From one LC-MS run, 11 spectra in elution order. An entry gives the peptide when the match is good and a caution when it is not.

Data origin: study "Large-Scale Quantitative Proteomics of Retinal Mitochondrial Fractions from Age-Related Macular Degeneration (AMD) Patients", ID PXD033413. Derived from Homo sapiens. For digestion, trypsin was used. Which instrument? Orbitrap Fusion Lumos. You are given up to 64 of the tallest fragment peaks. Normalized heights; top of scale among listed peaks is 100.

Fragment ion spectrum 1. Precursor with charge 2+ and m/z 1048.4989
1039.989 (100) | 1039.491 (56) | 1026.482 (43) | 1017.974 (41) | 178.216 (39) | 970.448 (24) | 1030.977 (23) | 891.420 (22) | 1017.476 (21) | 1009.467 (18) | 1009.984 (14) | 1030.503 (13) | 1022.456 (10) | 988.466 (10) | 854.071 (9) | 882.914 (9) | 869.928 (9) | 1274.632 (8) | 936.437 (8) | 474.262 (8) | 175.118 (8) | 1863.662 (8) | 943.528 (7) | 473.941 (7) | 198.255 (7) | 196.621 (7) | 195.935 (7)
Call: unidentified
Neutral mass: 2094.983 Da

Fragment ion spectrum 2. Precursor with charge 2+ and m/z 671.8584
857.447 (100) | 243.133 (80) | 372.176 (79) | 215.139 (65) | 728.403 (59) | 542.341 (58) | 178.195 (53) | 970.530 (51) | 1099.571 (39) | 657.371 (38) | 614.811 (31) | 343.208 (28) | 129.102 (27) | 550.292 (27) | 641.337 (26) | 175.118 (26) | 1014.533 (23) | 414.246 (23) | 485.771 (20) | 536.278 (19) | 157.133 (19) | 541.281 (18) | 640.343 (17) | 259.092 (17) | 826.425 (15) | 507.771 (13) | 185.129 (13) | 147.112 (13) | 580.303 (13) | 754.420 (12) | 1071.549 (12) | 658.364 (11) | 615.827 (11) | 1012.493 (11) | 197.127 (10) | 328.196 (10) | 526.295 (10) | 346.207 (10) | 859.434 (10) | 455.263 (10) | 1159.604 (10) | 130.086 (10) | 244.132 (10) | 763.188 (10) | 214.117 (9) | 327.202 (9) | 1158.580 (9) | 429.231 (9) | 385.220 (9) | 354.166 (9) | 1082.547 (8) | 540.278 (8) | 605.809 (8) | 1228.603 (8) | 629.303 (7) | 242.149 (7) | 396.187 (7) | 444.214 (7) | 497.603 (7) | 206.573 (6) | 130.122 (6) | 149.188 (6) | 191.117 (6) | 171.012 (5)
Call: LEEIEADKAPAR with an M+1 precursor (90%)
PTMs: none | Neutral mass: 1341.702 Da (M+1 peak) | Residues whose order the peaks leave open: P10-A11
Annotation: 857.447 (y8) | 243.133 (b2) | 372.176 (b3) | 215.139 (a2) | 728.403 (y7) | 542.341 (y5) | 970.530 (y9) | 1099.571 (y10) | 657.371 (y6) | 614.811 (y11(2+)) | 343.208 (y3) | 550.292 (y10(2+)) | 175.118 (y1) | 414.246 (y4) | 485.771 (y9(2+)) | 541.281 (y10-H2O(2+)) | 640.343 (y6-NH3) | 259.092 (internal EE) | 429.231 (y8(2+)) | 354.166 (b3-H2O) | 1082.547 (y10-NH3) | 605.809 (y11-H2O(2+)) | 1228.603 (y11)

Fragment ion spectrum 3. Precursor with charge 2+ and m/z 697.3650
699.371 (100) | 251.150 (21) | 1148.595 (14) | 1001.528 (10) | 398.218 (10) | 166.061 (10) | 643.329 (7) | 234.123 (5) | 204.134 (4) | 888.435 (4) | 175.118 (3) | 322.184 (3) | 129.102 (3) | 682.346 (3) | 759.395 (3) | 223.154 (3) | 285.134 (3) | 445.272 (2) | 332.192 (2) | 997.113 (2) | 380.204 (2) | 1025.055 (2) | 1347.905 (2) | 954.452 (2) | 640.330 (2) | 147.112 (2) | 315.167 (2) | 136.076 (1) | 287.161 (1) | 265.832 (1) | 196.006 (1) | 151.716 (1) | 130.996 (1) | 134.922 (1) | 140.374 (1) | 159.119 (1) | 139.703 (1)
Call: unidentified
Neutral mass: 1392.715 Da

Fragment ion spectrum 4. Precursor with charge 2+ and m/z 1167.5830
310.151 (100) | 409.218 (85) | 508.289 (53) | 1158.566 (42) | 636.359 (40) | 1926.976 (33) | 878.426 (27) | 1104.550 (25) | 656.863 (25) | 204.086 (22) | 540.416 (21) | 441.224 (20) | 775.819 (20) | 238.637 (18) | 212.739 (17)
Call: ATHVVQSEVDKYVDDIMKEK (90%)
PTMs: none | Protein match: ELMO domain-containing protein 2 (ELMOD2, Q8IZ81) | Organism: Homo sapiens | Neutral mass: 2333.151 Da | Residues whose order the peaks leave open: A1-H3, Q6-V13, D14-K20
Annotation: 310.151 (b3) | 409.218 (b4) | 508.289 (b5) | 1158.566 (precursor-H2O(2+)) | 878.426 (y7)

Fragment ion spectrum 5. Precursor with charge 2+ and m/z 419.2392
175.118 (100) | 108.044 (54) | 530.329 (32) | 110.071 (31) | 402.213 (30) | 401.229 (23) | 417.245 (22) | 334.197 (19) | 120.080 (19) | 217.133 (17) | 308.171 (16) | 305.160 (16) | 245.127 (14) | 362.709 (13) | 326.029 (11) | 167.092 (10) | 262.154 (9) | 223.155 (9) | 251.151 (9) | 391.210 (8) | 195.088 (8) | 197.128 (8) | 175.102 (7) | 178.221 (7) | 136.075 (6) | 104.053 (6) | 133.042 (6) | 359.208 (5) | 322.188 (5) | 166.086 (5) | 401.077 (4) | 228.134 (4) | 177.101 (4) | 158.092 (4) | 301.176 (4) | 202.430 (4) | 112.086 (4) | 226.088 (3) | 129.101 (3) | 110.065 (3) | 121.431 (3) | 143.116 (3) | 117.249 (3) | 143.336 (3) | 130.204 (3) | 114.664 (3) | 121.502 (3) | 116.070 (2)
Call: not identified
Neutral mass: 836.464 Da

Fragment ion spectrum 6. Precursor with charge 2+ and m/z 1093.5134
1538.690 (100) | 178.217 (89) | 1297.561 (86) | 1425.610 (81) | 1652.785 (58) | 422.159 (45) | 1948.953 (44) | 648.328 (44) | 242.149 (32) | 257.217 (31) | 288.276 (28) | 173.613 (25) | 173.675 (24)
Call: EYEILLQSYENVSNEAER (60%)
Neutral mass: 2185.012 Da
Annotation: 1538.690 (y13) | 1297.561 (y11) | 1425.610 (y12) | 422.159 (b3) | 648.328 (b5) | 242.149 (internal LQ)

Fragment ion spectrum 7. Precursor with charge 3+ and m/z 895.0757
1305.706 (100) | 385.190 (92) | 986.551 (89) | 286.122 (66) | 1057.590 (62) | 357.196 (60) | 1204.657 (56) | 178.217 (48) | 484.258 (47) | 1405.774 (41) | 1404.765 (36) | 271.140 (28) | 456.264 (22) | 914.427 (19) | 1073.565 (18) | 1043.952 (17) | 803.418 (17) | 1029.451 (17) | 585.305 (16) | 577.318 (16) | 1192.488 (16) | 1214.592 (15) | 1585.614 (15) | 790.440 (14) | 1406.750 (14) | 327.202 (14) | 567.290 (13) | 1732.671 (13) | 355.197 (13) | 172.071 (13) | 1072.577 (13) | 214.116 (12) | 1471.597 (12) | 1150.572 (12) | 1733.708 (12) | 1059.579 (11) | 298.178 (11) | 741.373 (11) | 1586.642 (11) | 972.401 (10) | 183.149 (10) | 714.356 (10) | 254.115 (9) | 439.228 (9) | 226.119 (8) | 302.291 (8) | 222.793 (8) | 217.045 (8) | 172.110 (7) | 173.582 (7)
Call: NGVNVISGPIFDYDYDGLHDTEDK (90%)
PTMs: none | Protein match: Autotaxin (ENPP2, Q13822) | Organism: Homo sapiens | Neutral mass: 2682.205 Da | Residues whose order the peaks leave open: N1-G2, S7-I10, D12-D14, G17-K24
Annotation: 385.190 (b4) | 484.258 (b5) | 271.140 (b3) | 914.427 (y8) | 1043.952 (y18(2+)) | 1029.451 (y9) | 1192.488 (y10) | 1585.614 (y13) | 327.202 (internal NVI) | 1732.671 (y14) | 355.197 (internal ISGP) | 172.071 (b2) | 254.115 (b3-NH3)

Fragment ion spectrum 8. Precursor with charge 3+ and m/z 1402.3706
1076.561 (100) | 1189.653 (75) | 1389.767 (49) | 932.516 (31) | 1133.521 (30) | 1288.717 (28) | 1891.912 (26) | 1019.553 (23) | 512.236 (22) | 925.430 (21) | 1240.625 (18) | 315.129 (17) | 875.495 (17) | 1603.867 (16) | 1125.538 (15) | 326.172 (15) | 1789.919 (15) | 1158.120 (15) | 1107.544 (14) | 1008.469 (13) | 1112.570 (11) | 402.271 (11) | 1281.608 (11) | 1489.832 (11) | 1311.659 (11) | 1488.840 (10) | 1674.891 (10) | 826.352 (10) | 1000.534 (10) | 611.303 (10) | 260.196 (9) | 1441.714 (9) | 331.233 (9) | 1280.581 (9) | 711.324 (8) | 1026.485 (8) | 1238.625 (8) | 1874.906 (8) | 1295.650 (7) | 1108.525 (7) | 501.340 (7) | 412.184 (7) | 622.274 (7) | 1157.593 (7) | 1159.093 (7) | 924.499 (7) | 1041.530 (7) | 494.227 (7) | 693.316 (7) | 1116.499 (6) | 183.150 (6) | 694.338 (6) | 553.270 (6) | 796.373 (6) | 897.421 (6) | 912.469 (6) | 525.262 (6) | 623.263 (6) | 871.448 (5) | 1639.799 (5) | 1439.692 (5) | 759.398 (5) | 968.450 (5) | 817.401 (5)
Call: no peptide assigned
Neutral mass: 4204.090 Da

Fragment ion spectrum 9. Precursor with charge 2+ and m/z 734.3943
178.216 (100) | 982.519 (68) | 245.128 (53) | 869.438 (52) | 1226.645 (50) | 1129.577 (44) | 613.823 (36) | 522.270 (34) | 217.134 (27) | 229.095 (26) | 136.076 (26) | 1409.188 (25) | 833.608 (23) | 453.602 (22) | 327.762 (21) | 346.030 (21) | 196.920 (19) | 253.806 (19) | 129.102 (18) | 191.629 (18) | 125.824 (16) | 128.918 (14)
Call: AGIPFLTTDLTYR (90%)
PTMs: none | Protein match: Transmembrane protein 126A (TMEM126A, Q9H061) | Organism: Homo sapiens | Neutral mass: 1466.774 Da | Residues whose order the peaks leave open: A1-I3, T7-R13
Annotation: 982.519 (y8) | 869.438 (y7) | 1226.645 (y10) | 1129.577 (y9) | 613.823 (y10(2+)) | 136.076 (Imm-Y)

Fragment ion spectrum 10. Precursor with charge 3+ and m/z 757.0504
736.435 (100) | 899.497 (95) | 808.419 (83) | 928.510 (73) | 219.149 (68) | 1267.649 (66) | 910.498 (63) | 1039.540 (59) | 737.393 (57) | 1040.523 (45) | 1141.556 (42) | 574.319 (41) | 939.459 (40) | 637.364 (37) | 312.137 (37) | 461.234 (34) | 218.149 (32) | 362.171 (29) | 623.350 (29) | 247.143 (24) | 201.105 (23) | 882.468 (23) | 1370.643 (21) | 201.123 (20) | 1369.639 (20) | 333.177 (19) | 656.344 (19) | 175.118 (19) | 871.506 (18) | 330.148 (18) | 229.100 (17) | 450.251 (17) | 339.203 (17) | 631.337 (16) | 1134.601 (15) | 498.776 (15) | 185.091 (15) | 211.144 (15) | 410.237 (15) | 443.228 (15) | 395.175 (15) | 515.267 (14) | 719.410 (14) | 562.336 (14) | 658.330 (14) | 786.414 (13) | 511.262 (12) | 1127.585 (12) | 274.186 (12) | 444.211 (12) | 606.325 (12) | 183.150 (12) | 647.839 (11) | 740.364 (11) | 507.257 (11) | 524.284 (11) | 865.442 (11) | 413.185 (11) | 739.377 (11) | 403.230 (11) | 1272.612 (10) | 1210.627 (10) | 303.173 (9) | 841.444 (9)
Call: unassigned
Neutral mass: 2268.129 Da
Part of the spectrum fits: LPLQANVYPMTTMAYIQDAK, 3+, precursor 756.72. Ions: 211.144 (b2) | 218.149 (y2) | 333.177 (y3) | 461.234 (y4) | 574.319 (y5) | 637.364 (b6) | 736.435 (b7) | 808.419 (y7) | 899.497 (b8) | 939.459 (y8) | 1127.585 (b10) | 1141.556 (y10)

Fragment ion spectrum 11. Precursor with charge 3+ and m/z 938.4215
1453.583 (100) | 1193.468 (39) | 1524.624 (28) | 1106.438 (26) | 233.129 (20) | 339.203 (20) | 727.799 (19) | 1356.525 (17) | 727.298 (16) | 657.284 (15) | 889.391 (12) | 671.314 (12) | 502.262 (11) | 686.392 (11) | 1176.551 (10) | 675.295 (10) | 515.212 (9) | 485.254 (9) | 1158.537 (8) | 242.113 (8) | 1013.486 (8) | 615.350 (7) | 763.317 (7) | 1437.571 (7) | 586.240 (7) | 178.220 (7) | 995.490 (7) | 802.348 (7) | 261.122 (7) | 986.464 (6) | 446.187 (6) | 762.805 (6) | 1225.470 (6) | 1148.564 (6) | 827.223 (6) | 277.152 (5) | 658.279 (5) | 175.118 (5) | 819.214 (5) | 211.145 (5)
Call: no confident match
Neutral mass: 2812.243 Da